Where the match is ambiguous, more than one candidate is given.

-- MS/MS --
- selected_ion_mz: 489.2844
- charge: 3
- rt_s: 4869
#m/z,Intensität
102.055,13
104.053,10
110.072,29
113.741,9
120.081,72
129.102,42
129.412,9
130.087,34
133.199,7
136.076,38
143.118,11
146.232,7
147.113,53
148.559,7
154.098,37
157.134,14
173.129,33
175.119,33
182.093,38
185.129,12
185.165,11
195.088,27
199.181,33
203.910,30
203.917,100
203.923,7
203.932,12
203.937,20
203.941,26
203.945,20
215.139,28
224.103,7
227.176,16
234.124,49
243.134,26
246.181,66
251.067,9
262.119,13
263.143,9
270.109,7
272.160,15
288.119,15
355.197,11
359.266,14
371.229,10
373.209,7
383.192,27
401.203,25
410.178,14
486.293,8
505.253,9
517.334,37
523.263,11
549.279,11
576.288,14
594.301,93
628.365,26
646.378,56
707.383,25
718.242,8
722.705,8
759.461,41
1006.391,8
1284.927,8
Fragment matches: 147.113 (y1 +K), 246.181 (y2 +V), 359.266 (y3 +I), 517.334 (y5 +SA), 646.378 (y6 +E), 759.461 (y7 +L), 195.088 (b2 +GH), 410.178 (b4 +NT), 523.263 (b5 +L), 594.301 (b6 +A), 707.383 (b7 +L), 129.102 (y1-H2O), 130.087 (y1-NH3), 628.365 (y6-H2O), 371.229 (y7-H2O^2+), 505.253 (b5-H2O), 576.288 (b6-H2O), 270.109 (internal ESA-H2O), 272.160 (internal SAI), 288.119 (internal ESA), 401.203 (internal LESA), 102.055 (immonium E), 110.072 (immonium H)
Proposed peptide: GHNTLALLESAIVK
Posterior probability: 99%
Other contenders: nothing close
Mods: none; Molecular formula: C65H112N18O20; Calculated monoisotopic mass: 1464.8300 Da; Share of listed intensity explained: 44%; Backbone bonds with an ion: 10 of 13; Residues the ladder does not order: G1-H2, N3-T4, S10-A11

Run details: Enzymatic digestion was performed using trypsin. Acquisition instrument: Q Exactive.